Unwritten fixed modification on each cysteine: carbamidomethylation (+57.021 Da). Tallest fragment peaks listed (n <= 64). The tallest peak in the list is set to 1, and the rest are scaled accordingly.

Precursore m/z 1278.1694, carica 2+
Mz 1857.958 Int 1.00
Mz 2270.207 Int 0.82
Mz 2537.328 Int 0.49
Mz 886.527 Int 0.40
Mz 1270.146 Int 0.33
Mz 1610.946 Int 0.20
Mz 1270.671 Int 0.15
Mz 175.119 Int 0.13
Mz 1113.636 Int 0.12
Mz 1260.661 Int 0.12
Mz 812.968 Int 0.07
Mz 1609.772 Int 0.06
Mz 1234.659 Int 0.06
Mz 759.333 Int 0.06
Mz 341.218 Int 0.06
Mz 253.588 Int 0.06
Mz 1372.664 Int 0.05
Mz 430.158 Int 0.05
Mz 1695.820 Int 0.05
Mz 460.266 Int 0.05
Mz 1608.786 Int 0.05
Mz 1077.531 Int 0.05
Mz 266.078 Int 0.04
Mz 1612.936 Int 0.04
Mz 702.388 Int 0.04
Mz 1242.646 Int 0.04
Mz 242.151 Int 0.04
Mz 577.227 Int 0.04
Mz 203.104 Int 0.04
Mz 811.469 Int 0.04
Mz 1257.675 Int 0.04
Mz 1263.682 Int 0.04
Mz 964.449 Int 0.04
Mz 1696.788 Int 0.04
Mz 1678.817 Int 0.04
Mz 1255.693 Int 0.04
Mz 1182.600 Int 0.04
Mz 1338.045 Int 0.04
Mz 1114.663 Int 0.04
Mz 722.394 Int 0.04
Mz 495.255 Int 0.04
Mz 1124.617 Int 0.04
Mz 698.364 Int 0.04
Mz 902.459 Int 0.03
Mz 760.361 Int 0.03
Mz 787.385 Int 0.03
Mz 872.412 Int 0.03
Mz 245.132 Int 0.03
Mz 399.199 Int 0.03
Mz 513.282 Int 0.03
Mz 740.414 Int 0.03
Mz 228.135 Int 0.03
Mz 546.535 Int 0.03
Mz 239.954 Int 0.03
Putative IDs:
1. AVDILADIIQNSTLGEAEIERER (prob. 90%)
Mods: none | Chemical formula: C108H183N31O40 | Theoretical neutral mass: 2554.3239 Da | Share of listed intensity explained: 42% | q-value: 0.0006 | Source protein: Mitochondrial-processing peptidase subunit beta (NEMVEDRAFT_v1g168160, A7S9Y6) | Organism: Nematostella vectensis | Neutral mass: 2554.324 Da
Peaks accounted for:
1857.958  y16
2270.207  y20
175.119  y1
1372.664  y12-NH3
460.266  y3
702.388  y5
1242.646  y22 2+
242.151  int IQ
811.469  b8
1182.600  b22-NH3 2+
698.364  b7
902.459  y7

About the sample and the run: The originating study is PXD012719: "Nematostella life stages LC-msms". The material is from Nematostella vectensis. Protease used: trypsin. Tandem mass spectra were obtained on Q Exactive. Multiply charged fragments may be listed at their singly charged m/z, since the data were charge-deconvoluted.